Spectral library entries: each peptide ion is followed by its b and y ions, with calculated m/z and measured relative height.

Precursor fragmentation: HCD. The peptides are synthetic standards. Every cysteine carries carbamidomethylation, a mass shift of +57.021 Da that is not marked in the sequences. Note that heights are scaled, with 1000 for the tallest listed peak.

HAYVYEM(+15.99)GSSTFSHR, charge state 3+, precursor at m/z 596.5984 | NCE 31
175.12 234 = y1
209.10 653 = b2
273.64 68 = y4²⁺
312.18 162 = y2
317.65 68 = b5²⁺
324.17 93 = y5²⁺
367.68 144 = y6²⁺
372.17 373 = b3
382.17 137 = b6²⁺
399.21 436 = y3
411.20 87 = y7²⁺
439.71 87 = y8²⁺
455.69 260 = b7²⁺
471.24 895 = b4
484.20 116 = b8²⁺
513.23 201 = y9²⁺
527.72 61 = b9²⁺
546.28 584 = y4
577.75 34 = y10²⁺
634.30 759 = b5
647.33 569 = y5
659.28 121 = y11²⁺
708.81 49 = y12²⁺
734.36 980 = y6
763.34 863 = b6
790.35 98 = y13²⁺
821.39 403 = y7
825.86 75 = y14²⁺
878.41 1000 = y8
910.38 101 = b7
967.40 93 = b8
1025.45 141 = y9
1054.43 42 = b9
1154.49 58 = y10
1317.55 16 = y11

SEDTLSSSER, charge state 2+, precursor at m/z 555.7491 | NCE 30
175.12 159 = y1
217.08 737 = b2
332.11 238 = b3
391.19 52 = y3
433.16 224 = b4
478.23 249 = y4
565.26 1000 = y5
678.34 475 = y6
779.39 328 = y7
894.42 754 = y8

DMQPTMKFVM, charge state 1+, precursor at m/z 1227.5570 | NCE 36
150.06 12 = y1
247.07 386 = b2
249.13 33 = y2
375.13 1000 = b3
396.20 37 = y3
472.19 81 = b4
524.29 407 = y4
573.23 217 = b5
655.33 99 = y5
704.27 113 = b6
756.38 12 = y6
832.37 39 = b7
853.43 220 = y7
979.44 483 = b8
1078.51 161 = b9